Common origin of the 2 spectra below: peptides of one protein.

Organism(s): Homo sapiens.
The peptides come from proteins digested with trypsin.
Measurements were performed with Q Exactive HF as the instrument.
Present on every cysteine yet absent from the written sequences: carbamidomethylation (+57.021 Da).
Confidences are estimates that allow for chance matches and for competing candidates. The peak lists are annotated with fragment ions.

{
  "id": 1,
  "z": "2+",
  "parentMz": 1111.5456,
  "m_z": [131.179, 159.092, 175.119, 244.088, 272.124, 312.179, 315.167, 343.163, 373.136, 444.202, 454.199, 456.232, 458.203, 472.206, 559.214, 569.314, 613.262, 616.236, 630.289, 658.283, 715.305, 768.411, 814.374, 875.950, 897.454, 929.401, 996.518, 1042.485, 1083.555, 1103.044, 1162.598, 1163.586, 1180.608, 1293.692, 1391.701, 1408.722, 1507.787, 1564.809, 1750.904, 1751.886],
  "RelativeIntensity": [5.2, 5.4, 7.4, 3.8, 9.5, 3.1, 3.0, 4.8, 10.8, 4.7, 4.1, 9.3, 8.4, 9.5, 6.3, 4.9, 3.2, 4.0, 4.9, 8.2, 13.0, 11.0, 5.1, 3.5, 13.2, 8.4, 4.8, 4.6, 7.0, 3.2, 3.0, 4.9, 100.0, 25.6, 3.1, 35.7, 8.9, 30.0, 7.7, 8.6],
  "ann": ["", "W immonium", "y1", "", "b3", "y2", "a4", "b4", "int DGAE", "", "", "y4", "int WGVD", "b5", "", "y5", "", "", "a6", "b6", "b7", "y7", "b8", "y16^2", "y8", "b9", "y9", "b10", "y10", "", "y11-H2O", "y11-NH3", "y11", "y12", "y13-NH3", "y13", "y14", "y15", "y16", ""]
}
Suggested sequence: VDGAEWGVDLPSVEAQLGSHR
Probability correct: 99%

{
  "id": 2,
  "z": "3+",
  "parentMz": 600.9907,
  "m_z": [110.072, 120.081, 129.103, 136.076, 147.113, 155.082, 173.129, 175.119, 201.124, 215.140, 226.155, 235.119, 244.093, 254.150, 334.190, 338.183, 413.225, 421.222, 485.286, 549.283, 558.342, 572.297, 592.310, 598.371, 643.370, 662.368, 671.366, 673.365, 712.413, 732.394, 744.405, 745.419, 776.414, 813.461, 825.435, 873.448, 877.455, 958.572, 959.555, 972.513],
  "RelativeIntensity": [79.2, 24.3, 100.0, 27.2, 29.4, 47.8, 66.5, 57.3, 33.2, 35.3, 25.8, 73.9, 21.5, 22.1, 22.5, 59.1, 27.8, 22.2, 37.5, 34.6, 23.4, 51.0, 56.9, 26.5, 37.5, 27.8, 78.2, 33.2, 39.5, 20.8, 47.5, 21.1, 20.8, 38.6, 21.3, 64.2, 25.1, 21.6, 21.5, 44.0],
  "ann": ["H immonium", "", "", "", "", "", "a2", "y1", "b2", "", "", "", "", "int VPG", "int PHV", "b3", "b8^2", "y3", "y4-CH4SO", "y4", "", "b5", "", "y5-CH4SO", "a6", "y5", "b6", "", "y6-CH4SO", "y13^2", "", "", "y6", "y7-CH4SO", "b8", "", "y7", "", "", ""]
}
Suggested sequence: SLHPHVPGVTNLQVM(+15.99)R
Probability correct: 99%

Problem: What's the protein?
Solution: Plectin (PLEC, Q15149).